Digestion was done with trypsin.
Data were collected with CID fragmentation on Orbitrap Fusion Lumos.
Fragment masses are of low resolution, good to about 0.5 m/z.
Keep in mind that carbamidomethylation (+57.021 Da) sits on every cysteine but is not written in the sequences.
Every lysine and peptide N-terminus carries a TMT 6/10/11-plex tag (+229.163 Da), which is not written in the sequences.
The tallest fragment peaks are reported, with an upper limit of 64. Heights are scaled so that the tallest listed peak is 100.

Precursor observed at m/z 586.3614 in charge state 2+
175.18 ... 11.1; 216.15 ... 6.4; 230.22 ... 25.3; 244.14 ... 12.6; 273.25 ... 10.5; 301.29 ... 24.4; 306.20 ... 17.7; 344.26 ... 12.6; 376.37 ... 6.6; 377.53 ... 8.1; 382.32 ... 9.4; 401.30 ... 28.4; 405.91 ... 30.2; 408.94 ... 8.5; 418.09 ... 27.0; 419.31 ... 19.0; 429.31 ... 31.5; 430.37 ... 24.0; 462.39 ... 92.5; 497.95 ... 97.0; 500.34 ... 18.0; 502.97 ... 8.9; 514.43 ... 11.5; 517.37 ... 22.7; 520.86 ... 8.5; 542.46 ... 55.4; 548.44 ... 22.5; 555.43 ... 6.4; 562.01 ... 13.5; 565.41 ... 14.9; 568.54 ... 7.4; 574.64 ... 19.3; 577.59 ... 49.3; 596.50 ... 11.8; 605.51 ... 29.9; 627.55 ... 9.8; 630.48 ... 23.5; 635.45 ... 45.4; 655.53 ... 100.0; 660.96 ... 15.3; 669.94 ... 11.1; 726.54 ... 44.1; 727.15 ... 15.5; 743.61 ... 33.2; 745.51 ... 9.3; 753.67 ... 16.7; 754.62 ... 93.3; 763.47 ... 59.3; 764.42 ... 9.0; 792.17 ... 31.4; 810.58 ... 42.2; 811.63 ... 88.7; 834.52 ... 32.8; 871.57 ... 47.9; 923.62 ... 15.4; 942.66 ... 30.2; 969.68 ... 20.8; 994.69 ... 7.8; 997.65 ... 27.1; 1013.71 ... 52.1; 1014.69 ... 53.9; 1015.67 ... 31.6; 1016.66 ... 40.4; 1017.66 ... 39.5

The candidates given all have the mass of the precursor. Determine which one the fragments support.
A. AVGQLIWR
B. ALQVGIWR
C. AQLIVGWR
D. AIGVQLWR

Answer: C (AQLIVGWR). Matching b and y ions: 5 for A, 7 for B, 13 for C and 5 for D.

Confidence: 99%
Fragment annotation: 175.18 is y1; 517.37 is y4; 630.48 is y5; 743.61 is y6; 871.57 is y7; 301.29 is b1; 429.31 is b2; 542.46 is b3; 655.53 is b4; 754.62 is b5; 811.63 is b6; 997.65 is b7; 344.26 is y2-NH3; 500.34 is y4-NH3; 273.25 is a1; 514.43 is a3; 627.55 is a4; 969.68 is a7; 401.30 is y3-NH3 or a2; 577.59 is precursor-H2O 2+